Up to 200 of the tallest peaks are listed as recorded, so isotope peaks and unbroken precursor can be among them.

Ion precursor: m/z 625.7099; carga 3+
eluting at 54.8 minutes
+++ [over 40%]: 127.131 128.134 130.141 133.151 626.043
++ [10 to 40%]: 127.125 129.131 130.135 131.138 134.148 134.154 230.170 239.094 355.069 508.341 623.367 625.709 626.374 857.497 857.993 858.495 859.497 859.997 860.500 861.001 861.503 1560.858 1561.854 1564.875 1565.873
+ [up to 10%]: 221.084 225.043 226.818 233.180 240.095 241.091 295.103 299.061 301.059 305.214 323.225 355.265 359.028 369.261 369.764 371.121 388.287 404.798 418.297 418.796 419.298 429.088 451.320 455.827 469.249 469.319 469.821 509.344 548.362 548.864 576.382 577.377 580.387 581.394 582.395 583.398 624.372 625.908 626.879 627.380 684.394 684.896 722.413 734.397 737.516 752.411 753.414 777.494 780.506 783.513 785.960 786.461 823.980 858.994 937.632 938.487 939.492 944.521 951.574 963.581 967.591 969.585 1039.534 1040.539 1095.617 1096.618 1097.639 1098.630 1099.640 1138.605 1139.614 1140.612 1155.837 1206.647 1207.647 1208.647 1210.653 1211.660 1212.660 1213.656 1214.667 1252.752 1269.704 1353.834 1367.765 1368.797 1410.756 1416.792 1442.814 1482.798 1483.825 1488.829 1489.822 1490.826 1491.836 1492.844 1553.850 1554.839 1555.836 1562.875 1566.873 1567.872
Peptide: [TMTpro]-K[TMTpro]VTWEDGK[TMTpro] (99%)
Modified residues: a TMTpro tag on the N-terminus, a TMTpro tag on K1 and a TMTpro tag on K8
Matched intensity: 59%
Cleavages seen: 7 of 7
Observed mass: 1874.108 Da
Residues whose order the peaks leave open: none
Labelled peaks:
130.141	reporter ion
133.151	reporter ion
127.131	reporter ion
128.134	reporter ion
626.043	precursor^3 13C
134.154	reporter ion
129.131	reporter ion
134.148	reporter ion
625.709	precursor^3
127.125	reporter ion
508.341	y2
130.135	reporter ion
626.374	precursor^3 13C2
623.367	y3
131.138	reporter ion
369.261	b1^2
752.411	y4
684.896	b6^2 13C
418.796	b2^2
1039.534	y6
305.214	whole tag
469.319	b3^2
684.394	b6^2
938.487	y5
1138.605	y7
451.320	y1
509.344	y2 13C
1040.539	y6 13C
1139.614	y7 13C
737.516	b1
939.492	y5 13C
469.821	b3^2 13C
369.764	b1^2 13C
624.372	y3 13C
753.414	y4 13C
937.632	b3
734.397	y4-H2O
1140.612	y7 13C2
419.298	b2^2 13C
1252.752	b5

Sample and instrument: Protein cleavage by trypsin. The experiment used Orbitrap Fusion Lumos as its mass spectrometer.